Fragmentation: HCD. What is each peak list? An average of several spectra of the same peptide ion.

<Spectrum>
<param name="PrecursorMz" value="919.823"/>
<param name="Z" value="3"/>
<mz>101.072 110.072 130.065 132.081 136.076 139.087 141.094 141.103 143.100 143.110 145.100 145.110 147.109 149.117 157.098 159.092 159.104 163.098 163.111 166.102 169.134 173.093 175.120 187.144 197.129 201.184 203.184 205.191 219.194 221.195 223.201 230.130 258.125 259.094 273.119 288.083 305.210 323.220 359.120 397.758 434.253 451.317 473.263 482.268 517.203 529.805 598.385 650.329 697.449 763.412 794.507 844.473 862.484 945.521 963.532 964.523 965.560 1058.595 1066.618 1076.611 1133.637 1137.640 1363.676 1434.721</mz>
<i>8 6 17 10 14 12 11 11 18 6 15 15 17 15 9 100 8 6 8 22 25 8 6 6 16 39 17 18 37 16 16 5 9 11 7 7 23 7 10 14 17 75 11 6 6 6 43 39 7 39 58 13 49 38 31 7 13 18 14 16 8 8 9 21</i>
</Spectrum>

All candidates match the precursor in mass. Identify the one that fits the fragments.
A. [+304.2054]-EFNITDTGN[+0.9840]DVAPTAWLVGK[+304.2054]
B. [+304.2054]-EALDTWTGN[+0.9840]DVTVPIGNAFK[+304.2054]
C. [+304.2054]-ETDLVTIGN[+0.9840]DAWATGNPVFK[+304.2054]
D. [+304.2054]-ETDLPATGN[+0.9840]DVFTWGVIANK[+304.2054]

C
How many b and y ions match? 2 for A, 3 for B, 17 for C and 4 for D.

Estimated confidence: almost certain
Fragment assignments: 451.32 -> y1, 598.39 -> y2, 697.45 -> y3, 794.51 -> y4, 397.76 -> y4^2, 965.56 -> y6, 1066.62 -> y7, 1137.64 -> y8, 434.25 -> b1, 650.33 -> b3, 763.41 -> b4, 862.48 -> b5, 963.53 -> b6, 1076.61 -> b7, 1133.64 -> b8, 1363.68 -> b10, 1434.72 -> b11, 844.47 -> b5-H2O, 945.52 -> b6-H2O, 1058.60 -> b7-H2O, 145.10 -> int. AT-CO, 169.13 -> int. PV-CO, 173.09 -> int. AT, 197.13 -> int. PV, 230.13 -> int. AW-CO, 258.13 -> int. AW, 273.12 -> int. TGN, 288.08 -> int. GN[+0.9840]D, 359.12 -> int. GN[+0.9840]DA, 159.09 -> immonium W, 305.21 -> intact tag, 964.52 -> b6 isotope